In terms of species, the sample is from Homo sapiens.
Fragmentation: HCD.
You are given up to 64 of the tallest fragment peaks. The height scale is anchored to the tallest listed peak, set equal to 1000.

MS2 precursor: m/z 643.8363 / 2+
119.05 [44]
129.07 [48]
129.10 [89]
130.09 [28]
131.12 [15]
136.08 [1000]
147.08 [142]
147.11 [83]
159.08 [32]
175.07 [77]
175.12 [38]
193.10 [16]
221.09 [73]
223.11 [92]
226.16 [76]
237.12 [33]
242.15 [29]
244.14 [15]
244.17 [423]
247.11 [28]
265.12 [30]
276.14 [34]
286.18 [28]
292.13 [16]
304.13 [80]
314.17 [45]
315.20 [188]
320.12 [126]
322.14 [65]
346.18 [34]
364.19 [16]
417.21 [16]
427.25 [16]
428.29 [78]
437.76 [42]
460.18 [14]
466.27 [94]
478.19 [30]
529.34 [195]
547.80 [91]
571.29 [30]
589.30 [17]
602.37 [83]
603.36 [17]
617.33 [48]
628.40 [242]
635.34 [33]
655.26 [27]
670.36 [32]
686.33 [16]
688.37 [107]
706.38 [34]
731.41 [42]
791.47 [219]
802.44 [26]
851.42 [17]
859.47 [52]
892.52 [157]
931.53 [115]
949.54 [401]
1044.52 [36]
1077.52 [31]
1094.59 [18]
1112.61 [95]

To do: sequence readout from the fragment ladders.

Precursor m/z 643.8363, charge 2+, neutral mass 1285.658 Da.

y series read C-terminus first; origin at water plus a proton (19.018):
y1 147.11: +128.09 = K
y2 244.17: +97.06 = P
y3 315.20: +71.03 = A
y4 428.29: +113.09 = L/I
y5 529.34: +101.05 = T
y6 628.40: +99.06 = V
y7 791.47: +163.07 = Y
y8 892.52: +101.05 = T
y9 949.54: +57.02 = G
y10 1112.61: +163.07 = Y
Subtracting the last y ion from MH+: 174.06 = maybe S + S

Sequence with mass gaps: [174.06 Da]YGTYVTLAPK. Read L as L or I.

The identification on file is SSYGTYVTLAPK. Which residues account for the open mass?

The gap of 174.06 is SS, calculated 174.064.
The peptide's calculated mass is 1285.655 Da.

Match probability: 99%
Assignments:
129.10,y1-H2O
130.09,y1-NH3
136.08,immonium Y
147.08,a2
147.11,y1
159.08,int GT
175.07,b2
193.10,int YG-CO
221.09,int YG
226.16,y2-H2O
237.12,int TY-CO
244.17,y2
247.11,int TY-H2O
265.12,int TY
286.18,int TLA
304.13,int YGT-H2O
315.20,y3
320.12,b3-H2O
322.14,int YGT
346.18,int TYV-H2O
364.19,int TYV
428.29,y4
437.76,y8-H2O 2+
466.27,y9-H2O 2+
478.19,b5-H2O
529.34,y5
547.80,y10-H2O 2+
628.40,y6
791.47,y7
892.52,y8
931.53,y9-H2O
949.54,y9
1094.59,y10-H2O
1112.61,y10